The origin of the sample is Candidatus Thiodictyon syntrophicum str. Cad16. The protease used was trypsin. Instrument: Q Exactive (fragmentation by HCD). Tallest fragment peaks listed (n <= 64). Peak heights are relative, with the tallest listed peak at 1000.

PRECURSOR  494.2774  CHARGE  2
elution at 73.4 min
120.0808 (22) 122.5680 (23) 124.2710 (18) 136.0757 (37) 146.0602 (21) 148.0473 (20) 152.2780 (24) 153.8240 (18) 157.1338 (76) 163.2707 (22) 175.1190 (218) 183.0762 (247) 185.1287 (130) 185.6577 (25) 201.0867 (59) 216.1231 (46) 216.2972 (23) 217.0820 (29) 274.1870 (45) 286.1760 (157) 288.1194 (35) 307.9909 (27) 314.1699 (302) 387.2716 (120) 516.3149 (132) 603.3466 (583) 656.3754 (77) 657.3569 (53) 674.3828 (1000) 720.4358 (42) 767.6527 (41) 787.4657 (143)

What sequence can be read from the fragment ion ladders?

Given a precursor m/z of 494.2774 and a charge of 2+, the neutral mass equals 986.540 Da.

y-ion ladder, read starting at the C-terminus, from H2O plus a proton (19.018):
y1 175.1190: +156.1012 = R
y2 274.1870: +99.0680 = V
y3 387.2716: +113.0846 = L/I
y4 516.3149: +129.0433 = E
y5 603.3466: +87.0317 = S
y6 674.3828: +71.0362 = A
y7 787.4657: +113.0829 = L/I
Interval from the last y ion to the full peptide (MH+): 200.08 = a gap that may be A + E, or C + P (this step gives no order)

Reading the b ions from the N-terminus, with a proton (1.007) as the start:
b2 201.0867: +200.0794 = a gap that may be A + E, or C + P (this step gives no order)
b3 314.1699: +113.0832 = L/I

Result: {200.0794}LASELVR, incomplete where a mass is shown. L is written for L/I.

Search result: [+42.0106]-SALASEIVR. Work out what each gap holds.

The gap of 200.0794 is [+42.0106]-SA, calculated 200.080.
Whole peptide: calculated 986.540 Da, measured 986.540.

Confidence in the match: 0.99
Fragment annotation:
674.3828 y6
603.3466 y5
314.1699 b3
183.0762 b2-H2O
175.1190 y1
286.1760 a3
787.4657 y7
516.3149 y4
185.1287 int AL
387.2716 y3
656.3754 y6-H2O
157.1338 int AL-CO
201.0867 b2
657.3569 y6-NH3
274.1870 y2
288.1194 int ASE
217.0820 int SE